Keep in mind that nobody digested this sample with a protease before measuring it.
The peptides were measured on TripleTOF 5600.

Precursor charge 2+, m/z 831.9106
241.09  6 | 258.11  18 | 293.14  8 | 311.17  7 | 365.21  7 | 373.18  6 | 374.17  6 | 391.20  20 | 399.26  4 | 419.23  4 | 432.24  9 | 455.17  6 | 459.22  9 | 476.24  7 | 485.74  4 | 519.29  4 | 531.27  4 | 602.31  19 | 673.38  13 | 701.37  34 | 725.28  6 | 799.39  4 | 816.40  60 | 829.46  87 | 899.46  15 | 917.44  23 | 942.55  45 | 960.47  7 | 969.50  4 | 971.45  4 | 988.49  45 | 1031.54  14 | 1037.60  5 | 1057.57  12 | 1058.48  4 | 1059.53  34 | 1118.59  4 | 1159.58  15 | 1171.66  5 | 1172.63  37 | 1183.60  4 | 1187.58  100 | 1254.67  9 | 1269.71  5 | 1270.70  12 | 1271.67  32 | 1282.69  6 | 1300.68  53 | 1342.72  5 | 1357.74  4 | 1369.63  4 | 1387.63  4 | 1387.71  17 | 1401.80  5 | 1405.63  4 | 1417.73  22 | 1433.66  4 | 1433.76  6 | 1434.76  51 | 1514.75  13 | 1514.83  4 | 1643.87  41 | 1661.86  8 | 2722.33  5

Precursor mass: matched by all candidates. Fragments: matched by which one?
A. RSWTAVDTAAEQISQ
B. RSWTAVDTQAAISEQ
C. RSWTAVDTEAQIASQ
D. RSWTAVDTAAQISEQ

D, namely RSWTAVDTAAQISEQ. Matching b and y ions: 8 for A, 10 for B, 6 for C and 12 for D.

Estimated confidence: confident
Labelled peaks:
- b11, 1187.58
- b7, 816.40
- b12, 1300.68
- b9, 988.49
- b6, 701.37
- b10, 1059.53
- b8, 917.44
- b5, 602.31
- y2-H2O, 258.11
- b13, 1387.71
- a6, 673.38
- b8++, 459.22
- y4, 476.24
- b9-H2O++, 485.74
- b4, 531.27
- b9-NH3, 971.45